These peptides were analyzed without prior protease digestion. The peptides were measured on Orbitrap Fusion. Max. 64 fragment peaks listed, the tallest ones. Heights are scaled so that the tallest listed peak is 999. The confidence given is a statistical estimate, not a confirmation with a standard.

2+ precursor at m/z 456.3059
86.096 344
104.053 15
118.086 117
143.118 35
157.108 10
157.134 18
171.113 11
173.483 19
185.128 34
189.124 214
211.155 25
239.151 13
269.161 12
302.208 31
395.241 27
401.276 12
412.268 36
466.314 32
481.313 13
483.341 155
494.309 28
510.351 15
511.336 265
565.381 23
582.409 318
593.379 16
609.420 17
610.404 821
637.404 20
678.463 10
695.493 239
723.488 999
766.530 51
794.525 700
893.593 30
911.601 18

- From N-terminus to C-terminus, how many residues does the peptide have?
  Number of residues: 9.

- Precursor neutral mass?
  In daltons, 910.597, from (m/z − 1.00728) × 2.

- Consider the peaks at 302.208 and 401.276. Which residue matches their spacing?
  The separation is 99.068, consistent with valine (V) at residue mass 99.068.

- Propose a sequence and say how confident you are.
  RVVGVVIAV (0.99)

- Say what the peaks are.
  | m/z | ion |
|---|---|
| 723.488 | b7 |
| 610.404 | b6 |
| 794.525 | b8 |
| 86.096 | L/I immonium |
| 582.409 | a6 |
| 511.336 | b5 |
| 695.493 | a7 |
| 189.124 | y2 |
| 483.341 | a5 |
| 118.086 | y1 |
| 766.530 | a8 |
| 412.268 | b4 |
| 185.128 | IA internal |
| 302.208 | y3 |
| 494.309 | b5-NH3 |
| 395.241 | b4-NH3 |
| 157.134 | IA-CO internal |
| 911.601 | p |
| 593.379 | b6-NH3 |
| 239.151 | b2-NH3 |
| 401.276 | y4 |
| 171.113 | y2-H2O |